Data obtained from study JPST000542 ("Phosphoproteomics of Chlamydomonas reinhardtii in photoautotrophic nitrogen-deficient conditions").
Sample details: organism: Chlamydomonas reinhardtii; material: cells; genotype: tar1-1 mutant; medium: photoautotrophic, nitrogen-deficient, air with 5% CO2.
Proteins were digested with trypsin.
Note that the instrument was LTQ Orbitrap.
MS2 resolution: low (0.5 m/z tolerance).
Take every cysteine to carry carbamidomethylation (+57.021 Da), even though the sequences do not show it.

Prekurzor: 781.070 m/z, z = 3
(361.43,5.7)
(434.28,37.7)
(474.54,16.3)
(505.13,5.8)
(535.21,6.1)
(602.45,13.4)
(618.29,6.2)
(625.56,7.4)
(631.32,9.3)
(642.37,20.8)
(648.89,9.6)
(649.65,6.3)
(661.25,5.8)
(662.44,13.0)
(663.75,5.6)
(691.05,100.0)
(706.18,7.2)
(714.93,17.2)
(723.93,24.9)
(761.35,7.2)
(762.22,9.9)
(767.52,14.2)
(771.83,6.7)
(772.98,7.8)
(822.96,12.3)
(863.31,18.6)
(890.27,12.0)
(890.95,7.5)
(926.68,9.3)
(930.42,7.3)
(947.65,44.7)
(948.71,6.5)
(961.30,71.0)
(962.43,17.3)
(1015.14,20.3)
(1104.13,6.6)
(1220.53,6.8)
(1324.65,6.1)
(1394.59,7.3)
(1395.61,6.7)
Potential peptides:
#1 (ac)-AAKPGS(ph)AGGAAPPPAAPAPPPVLEK (confidence 0.90)
Matched intensity: 64%; Cleavages seen: 7 of 24; Neutral mass: 2340.188 Da; Residues the ladder does not order: A1-K3, P4-G8, G9-A10, P13-A15, P17-K25
Peak annotations:
691.05: y(14)^2+
961.30: b(11)
947.65: y(9)
642.37: y(13)^2+
1015.14: y(22)^2+
863.31: b(11)-H3PO4
962.43: b(11) isotope
474.54: y(9)^2+
662.44: b(15)^2+
890.27: b(10)
762.22: b(8)
648.89: b(16)-H3PO4^2+
772.98: b(18)-H2O^2+
1394.59: b(16)
930.42: y(9)-NH3
761.35: y(7)-H2O
1395.61: b(16) isotope
948.71: y(9) isotope
361.43: b(9)-H3PO4^2+